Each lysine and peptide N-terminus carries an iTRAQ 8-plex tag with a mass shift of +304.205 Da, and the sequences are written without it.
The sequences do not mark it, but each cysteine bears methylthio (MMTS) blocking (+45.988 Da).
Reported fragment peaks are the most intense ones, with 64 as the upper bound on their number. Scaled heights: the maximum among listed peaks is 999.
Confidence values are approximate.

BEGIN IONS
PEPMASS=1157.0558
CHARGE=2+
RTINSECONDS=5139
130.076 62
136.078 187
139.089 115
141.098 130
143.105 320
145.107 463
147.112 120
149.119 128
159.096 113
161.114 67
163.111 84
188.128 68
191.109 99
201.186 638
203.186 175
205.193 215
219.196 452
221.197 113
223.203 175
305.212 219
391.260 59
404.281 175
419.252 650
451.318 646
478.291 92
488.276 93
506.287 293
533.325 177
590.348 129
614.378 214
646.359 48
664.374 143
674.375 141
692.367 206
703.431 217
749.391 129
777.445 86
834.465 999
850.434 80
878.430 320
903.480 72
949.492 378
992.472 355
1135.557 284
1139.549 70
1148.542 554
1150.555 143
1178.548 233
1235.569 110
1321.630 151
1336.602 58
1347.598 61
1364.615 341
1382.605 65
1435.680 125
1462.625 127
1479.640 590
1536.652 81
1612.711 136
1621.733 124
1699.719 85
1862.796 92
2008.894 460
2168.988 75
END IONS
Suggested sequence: NSWGENWGEDGYYK
Confidence: 99%
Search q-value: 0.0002; Protein match: Cysteine proteinase (LLUT_LOCUS23427, A0AAV1XMI4); Residues the ladder does not order: none
What each peak is: [(451.318, "y_1+"), (614.378, "y_2+"), (777.445, "y_3+"), (834.465, "y_4+"), (949.492, "y_5+"), (1135.557, "y_7+"), (1321.630, "y_8+"), (1435.680, "y_9+"), (1621.733, "y_11+"), (419.252, "b_1+"), (506.287, "b_2+"), (692.367, "b_3+"), (749.391, "b_4+"), (878.430, "b_5+"), (992.472, "b_6+"), (1178.548, "b_7+"), (1235.569, "b_8+"), (1364.615, "b_9+"), (1479.640, "b_10+"), (1536.652, "b_11+"), (1699.719, "b_12+"), (1862.796, "b_13+"), (488.276, "b_2-H2O+"), (1347.598, "b_9-NH3+"), (1462.625, "b_10-NH3+"), (391.260, "a_1+"), (478.291, "a_2+"), (664.374, "a_3+"), (850.434, "a_5+"), (1150.555, "a_7+"), (1148.542, "prec-NH3++"), (136.078, "immonium Y"), (305.212, "tag ion")]

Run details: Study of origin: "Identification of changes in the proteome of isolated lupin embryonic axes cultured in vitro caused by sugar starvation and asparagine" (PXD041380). Species listed for the study: Lupinus albus and Lupinus mutabilis. Sample details: material: embryonic axes; time: 96 h in vitro culture; medium: Heller medium. Proteins were digested with trypsin. Analysis was carried out on Q Exactive.